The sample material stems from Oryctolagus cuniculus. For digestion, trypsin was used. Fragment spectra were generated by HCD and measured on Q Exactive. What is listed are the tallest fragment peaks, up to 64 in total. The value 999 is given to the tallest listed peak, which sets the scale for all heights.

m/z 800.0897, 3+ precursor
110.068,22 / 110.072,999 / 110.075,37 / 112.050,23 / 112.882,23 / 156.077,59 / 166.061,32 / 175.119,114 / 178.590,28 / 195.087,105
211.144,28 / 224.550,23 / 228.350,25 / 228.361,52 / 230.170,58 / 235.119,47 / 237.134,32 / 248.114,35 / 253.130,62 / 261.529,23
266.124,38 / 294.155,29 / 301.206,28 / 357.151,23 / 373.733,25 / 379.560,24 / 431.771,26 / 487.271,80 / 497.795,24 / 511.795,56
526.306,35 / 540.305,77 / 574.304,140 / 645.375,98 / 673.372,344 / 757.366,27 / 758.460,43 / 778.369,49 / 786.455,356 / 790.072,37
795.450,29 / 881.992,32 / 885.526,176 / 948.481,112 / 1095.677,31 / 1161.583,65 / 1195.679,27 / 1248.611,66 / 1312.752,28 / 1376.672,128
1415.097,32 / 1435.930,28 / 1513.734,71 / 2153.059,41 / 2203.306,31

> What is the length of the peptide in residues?
23 residues.

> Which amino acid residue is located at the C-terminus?
Residue: arginine (R).

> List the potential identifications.
(tmt)-AGESVLVHGASGGVGLAAC(mmts)QIAR
Certainty: 0.99

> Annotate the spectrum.
110.072  Imm-H
175.119  y1
195.087  internal-HG
230.170  whole tag
237.134  internal-VH
266.124  internal-HGA
294.155  internal-VHG
301.206  b1
487.271  b3
511.795  b8^2
540.305  b9^2
574.304  b4
645.375  a5
673.372  b5
757.366  y16^2
758.460  a6
778.369  y7
786.455  b6
881.992  b18^2
885.526  b7
948.481  y9
1161.583  y12
1248.611  y13
1376.672  y15
1513.734  y16

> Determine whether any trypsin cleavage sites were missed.
No site was missed.

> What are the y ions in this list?
y1, y7, y9, y12, y13, y15 and y16.

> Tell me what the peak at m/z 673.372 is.
Peak at m/z 673.372, assigned b5: the first 5 residues (AGESV), charge 1+.

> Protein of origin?
Quinone oxidoreductase (CRYZ, G1SIW8), residues 148 to 170.